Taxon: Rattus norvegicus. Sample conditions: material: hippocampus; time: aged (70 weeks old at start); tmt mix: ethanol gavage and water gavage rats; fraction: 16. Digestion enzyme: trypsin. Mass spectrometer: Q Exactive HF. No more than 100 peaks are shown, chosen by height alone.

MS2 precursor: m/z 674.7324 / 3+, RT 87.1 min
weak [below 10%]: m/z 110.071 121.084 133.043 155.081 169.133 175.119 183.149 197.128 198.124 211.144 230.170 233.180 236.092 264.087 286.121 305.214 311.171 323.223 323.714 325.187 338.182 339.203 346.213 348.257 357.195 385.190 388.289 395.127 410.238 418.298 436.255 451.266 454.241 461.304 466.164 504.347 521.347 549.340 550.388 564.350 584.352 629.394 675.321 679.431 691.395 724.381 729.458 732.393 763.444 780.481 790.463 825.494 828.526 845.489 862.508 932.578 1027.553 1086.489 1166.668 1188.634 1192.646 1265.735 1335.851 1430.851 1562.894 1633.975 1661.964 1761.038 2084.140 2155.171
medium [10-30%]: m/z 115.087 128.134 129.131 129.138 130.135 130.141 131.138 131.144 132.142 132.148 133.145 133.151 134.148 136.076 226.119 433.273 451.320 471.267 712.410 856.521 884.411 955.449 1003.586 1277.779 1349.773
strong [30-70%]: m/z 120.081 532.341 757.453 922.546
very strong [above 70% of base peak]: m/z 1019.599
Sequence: [TMTpro]-QVPQVFPPLQIPQAR
Estimated probability: 99%
Elemental formula: C88[13C]7H153N23[15N]2O23 | Error: +0.3 ppm | Intensity explained: 68% | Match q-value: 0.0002 | Protein match: Prospero homeobox 1 (Prox1, A0A8I6A8R7) | Protein positions: 295-309 | Organism: Rattus norvegicus | Precursor neutral mass: 2021.175 Da
Identified fragments: 175.119 y1+, 471.267 y4+, 584.352 y5+, 712.410 y6+, 825.494 y7+, 922.546 y8+, 1019.599 y9+, 1166.668 y10+, 1265.735 y11+, 433.273 b1+, 532.341 b2+, 629.394 b3+, 757.453 b4+, 856.521 b5+, 1003.586 b6+, 454.241 y4-NH3+, 504.347 a2+, 729.458 a4+, 828.526 a5+, 169.133 internal-VP-CO, 183.149 internal-PL-CO, 197.128 internal-VP, 198.124 internal-PQ-CO, 211.144 internal-PL, 226.119 internal-PQ, 325.187 internal-VPQ, 339.203 internal-PLQ, 410.238 internal-IPQA, 436.255 internal-PPLQ, 549.340 internal-PPLQI, 120.081 imm F, 305.214 whole tag, 128.134 reporter, 129.131 reporter, 129.138 reporter, 130.135 reporter, 130.141 reporter, 131.138 reporter, 131.144 reporter, 132.142 reporter, 132.148 reporter, 133.145 reporter, 133.151 reporter, 134.148 reporter, 121.084 imm F M+1